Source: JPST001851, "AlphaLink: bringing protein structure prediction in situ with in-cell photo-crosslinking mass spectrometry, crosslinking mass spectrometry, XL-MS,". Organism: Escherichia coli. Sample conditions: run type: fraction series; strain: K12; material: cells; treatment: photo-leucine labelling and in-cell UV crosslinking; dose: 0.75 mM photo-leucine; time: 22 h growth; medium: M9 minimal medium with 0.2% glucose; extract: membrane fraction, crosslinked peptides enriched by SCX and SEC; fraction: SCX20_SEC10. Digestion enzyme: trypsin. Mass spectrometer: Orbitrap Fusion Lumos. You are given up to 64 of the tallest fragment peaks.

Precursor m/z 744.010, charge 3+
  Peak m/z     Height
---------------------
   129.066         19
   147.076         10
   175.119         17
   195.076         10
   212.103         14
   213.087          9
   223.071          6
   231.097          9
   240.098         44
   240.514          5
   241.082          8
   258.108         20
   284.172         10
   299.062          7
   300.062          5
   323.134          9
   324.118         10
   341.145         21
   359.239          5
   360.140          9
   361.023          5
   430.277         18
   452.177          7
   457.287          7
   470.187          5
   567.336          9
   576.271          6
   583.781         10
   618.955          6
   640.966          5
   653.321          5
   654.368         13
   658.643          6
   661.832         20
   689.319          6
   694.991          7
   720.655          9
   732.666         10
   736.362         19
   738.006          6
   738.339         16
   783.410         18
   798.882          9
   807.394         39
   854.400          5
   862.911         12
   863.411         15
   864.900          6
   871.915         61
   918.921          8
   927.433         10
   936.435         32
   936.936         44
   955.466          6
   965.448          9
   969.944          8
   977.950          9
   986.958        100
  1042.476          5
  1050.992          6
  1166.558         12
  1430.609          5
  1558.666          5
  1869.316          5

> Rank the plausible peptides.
{"EQTEEQYRPNGDESHAALR": "99%"}

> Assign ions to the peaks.
175.12 y(1) +R; 359.24 y(3) +AL; 430.28 y(4) +A; 567.34 y(5) +H; 284.17 y(5)++; 654.37 y(6) +S; 783.41 y(7) +E; 955.47 y(9) +GD; 1166.56 y(11) +PN; 583.78 y(11)++; 661.83 y(12)++ +R; 807.39 y(14)++ +QY; 871.92 y(15)++ +E; 936.44 y(16)++ +E; 986.96 y(17)++ +T; 1050.99 y(18)++ +Q; 258.11 b(2) +EQ; 653.32 y(12)-NH3++; 798.88 y(14)-NH3++; 862.91 y(15)-H2O++; 927.43 y(16)-H2O++; 977.95 y(17)-H2O++; 1042.48 y(18)-NH3++; 240.10 b(2)-H2O; 241.08 b(2)-NH3; 341.15 b(3)-H2O; 470.19 b(4)-H2O; 738.01 parent-H2O+++; 738.34 parent-NH3+++; 212.10 internal PN; 213.09 internal TE-H2O; 231.10 internal TE; 360.14 internal TEE; 863.41 y(15)-H2O++ M+1; 936.94 y(16)++ M+1

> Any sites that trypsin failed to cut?
None were missed.